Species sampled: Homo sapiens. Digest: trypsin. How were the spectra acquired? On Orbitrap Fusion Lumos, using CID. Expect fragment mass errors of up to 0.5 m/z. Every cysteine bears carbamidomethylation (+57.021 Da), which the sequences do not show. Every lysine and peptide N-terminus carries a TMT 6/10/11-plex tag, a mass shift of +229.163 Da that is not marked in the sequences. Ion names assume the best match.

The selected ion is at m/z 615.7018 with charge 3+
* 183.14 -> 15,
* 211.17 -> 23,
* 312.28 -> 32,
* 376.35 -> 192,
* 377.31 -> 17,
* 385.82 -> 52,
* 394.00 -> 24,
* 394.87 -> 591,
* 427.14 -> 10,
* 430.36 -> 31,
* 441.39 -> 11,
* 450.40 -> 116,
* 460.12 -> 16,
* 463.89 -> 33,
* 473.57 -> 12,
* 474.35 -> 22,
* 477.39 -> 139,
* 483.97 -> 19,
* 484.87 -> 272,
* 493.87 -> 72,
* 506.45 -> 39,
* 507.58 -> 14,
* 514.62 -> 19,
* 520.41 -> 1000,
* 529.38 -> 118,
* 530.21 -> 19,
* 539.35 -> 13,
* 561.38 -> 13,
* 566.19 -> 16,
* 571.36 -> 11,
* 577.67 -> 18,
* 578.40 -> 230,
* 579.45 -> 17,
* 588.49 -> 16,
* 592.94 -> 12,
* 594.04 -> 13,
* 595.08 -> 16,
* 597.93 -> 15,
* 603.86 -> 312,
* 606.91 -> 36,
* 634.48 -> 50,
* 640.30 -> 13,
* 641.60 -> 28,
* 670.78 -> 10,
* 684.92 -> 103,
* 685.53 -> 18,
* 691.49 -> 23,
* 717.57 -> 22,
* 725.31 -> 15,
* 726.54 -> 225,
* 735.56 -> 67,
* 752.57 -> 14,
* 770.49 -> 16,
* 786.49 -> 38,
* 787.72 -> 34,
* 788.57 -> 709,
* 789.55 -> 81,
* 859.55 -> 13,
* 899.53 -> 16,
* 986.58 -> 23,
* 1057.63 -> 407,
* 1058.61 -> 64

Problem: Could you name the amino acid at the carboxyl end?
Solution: Residue: lysine (K).

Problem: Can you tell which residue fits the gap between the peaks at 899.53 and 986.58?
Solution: Delta = 87.05; match: serine (S) (residue mass 87.03).

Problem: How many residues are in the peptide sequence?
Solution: 13 residues long.

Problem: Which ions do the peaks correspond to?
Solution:
m/z 376.35: y1 +K
m/z 477.39: y2 +T
m/z 578.40: y3 +T
m/z 691.49: y4 +I
m/z 788.57: y5 +P
m/z 394.87: y5^2
m/z 859.55: y6 +A
m/z 430.36: y6^2
m/z 474.35: b2 +PF
m/z 786.49: b5 +SPQ
m/z 899.53: b6 +L
m/z 450.40: b6^2
m/z 986.58: b7 +S
m/z 493.87: b7^2
m/z 1057.63: b8 +A
m/z 529.38: b8^2
m/z 684.92: b11^2 +PIT
m/z 735.56: b12^2 +T
m/z 484.87: b7-H2O^2
m/z 520.41: b8-H2O^2
m/z 726.54: b12-H2O^2
m/z 377.31: y1 13C
m/z 579.45: y3 13C
m/z 789.55: y5 13C
m/z 1058.61: b8 13C

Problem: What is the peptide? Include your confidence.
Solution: PFSPQLSAPITTK
Assignment confidence: 99%

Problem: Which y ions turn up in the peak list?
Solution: y1, y2, y3, y4, y5 and y6.

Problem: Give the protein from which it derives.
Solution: MYND-type zinc finger-containing chromatin reader ZMYND8 (ZMYND8, Q9ULU4), residues 493 to 505.

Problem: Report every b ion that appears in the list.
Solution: b2, b5, b6, b7, b8, b11 and b12.

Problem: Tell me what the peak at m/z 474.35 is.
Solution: The peak at m/z 474.35 belongs to b2, i.e. the first 2 residues (PF), charge 1+.